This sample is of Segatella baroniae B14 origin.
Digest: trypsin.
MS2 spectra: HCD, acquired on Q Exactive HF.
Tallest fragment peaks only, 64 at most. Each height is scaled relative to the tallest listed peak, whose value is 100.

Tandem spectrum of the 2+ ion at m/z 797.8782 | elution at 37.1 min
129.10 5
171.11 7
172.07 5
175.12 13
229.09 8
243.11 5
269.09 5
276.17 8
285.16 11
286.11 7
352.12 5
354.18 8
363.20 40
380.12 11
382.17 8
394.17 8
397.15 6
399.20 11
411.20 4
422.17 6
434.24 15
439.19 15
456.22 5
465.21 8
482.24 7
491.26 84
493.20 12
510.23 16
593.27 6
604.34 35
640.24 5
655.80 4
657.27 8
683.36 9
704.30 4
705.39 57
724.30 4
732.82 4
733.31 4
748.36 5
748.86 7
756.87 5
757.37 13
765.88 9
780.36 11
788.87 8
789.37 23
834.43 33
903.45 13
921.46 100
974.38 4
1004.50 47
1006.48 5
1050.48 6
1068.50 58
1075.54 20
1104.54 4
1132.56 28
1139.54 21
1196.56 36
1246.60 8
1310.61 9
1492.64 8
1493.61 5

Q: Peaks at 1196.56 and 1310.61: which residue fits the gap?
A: The gap is 114.05, which matches asparagine (N), residue mass 114.04.

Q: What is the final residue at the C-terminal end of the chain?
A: The residue is arginine (R).

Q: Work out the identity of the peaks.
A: 171.11 = b2, 172.07 = internal GN, 175.12 = y1, 229.09 = internal NN, 243.11 = internal NGA, 276.17 = y2, 285.16 = b3, 286.11 = internal GNN, 363.20 = y3, 382.17 = b4-NH3, 399.20 = b4, 434.24 = y4, 439.19 = b5-NH3, 456.22 = b5, 491.26 = y5, 510.23 = b6-NH3, 604.34 = y6, 657.27 = b7-NH3, 705.39 = y7, 732.82 = y15-NH3 2+, 733.31 = y15-NH3 2+ isotope, 765.88 = precursor-CH4SO 2+, 788.87 = precursor-H2O 2+, 789.37 = precursor-NH3 2+, 834.43 = y8, 903.45 = y9-H2O, 921.46 = y9, 1004.50 = y10-CH4SO, 1050.48 = y10-H2O, 1068.50 = y10, 1075.54 = y11-CH4SO, 1132.56 = y12-CH4SO, 1139.54 = y11, 1196.56 = y12, 1246.60 = y13-CH4SO, 1310.61 = y13

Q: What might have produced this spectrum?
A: LGNNGAM[Oxidation]SETLGASTR (confident, 99%)

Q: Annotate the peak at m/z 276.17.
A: It is y2 at m/z 276.17: the last 2 residues (TR), charge 1+.

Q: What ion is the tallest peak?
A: At m/z 921.46 the ion is y9, which denotes the last 9 residues (SETLGASTR), charge 1+.

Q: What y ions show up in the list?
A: y1, y2, y3, y4, y5, y6, y7, y8, y9, y10, y11, y12 and y13.

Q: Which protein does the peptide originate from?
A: Putative membrane protein (PBR_0437, D8DUF7), residues 169 to 184.